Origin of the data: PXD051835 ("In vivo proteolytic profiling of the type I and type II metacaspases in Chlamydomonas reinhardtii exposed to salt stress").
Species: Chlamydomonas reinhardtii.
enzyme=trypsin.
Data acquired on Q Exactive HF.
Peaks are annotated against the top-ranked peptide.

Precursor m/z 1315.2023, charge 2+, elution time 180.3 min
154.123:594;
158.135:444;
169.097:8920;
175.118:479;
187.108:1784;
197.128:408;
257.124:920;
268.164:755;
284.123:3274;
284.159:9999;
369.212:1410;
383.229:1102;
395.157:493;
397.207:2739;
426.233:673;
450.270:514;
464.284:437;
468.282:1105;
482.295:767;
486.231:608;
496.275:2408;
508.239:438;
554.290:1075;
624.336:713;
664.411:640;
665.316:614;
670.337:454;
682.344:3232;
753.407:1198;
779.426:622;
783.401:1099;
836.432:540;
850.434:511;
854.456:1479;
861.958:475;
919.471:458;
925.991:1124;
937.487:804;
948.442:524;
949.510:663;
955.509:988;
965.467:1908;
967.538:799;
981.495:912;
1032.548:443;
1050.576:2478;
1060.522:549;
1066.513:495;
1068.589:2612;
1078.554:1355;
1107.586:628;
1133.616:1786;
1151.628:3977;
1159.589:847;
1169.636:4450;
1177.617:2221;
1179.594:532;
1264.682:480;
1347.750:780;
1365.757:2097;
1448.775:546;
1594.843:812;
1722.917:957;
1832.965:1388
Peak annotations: y2+ 187.108; y3+ 284.159; y4+ 383.229; y8+ 779.426; b4+ 369.212; b5+ 482.295; b9+ 854.456; b10+ 955.509; b11+ 1068.589; b12+ 1169.636; b14+ 1365.757; b17+ 1722.917; y2-H2O+ 169.097; b5-H2O+ 464.284; b10-H2O+ 937.487; b11-H2O+ 1050.576; b12-H2O+ 1151.628; b14-H2O+ 1347.750; b18-H2O+ 1832.965; internal PV 197.128; internal QQ 257.124; internal PGL 268.164; internal PAD 284.123; internal PADL 397.207; internal PVTQ 426.233; internal PGLLS 468.282; internal TQQQ 486.231; internal PADLV 496.275; internal PVTQQ 554.290; internal PVTQQQ 682.344
Putative peptide: TPGLLSLGDTLTPVTQQQPADLVPAP [almost certain]
PTMs: none
Formula: C117H193N29O39
Calculated monoisotopic mass: 2628.4010 Da
Mass error: -4.2 ppm
Intensity explained: 71%
Bond coverage: 12 of 25